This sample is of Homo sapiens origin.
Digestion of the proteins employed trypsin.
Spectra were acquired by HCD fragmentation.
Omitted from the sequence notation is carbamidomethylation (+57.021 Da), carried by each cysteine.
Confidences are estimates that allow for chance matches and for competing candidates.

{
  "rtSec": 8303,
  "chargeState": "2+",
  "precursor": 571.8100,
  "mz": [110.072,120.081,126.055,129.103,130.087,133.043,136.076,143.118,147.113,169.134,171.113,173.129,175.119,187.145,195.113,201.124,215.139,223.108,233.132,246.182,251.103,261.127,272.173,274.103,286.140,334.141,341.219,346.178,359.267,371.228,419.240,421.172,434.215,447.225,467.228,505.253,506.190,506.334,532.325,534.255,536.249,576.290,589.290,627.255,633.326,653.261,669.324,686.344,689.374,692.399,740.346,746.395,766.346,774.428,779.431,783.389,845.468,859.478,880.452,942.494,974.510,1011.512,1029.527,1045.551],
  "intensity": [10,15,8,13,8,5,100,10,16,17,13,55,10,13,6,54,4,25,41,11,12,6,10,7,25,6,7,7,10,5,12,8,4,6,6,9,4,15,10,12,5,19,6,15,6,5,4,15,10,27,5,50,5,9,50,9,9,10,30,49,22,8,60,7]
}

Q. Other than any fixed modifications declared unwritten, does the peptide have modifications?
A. Yes. To be listed: deamidation on Q6.

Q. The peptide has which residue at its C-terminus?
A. Lysine, symbol K.

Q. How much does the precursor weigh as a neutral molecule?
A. The neutral mass is 1141.605 Da, from (m/z − 1.00728) × 2.

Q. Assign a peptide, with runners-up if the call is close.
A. {"ISYSGQ(deam)FLVK": 0.99}

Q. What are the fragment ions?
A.
ion	m/z
y1	147.11
y2	246.18
y3	359.27
y4	506.33
y6	692.40
y7	779.43
y8	942.49
y9	1029.53
b2	201.12
y1-H2O	129.10
y1-NH3	130.09
y9-H2O	1011.51
b3-H2O	346.18
b7-H2O	766.35
a2	173.13
internal SY-CO	223.11
internal SY	251.10
internal SGQ(deam)	274.10
internal GQ(deam)F	334.14
internal SGQ(deam)F	421.17
internal GQ(deam)FL	447.23
imm. F	120.08
imm. Y	136.08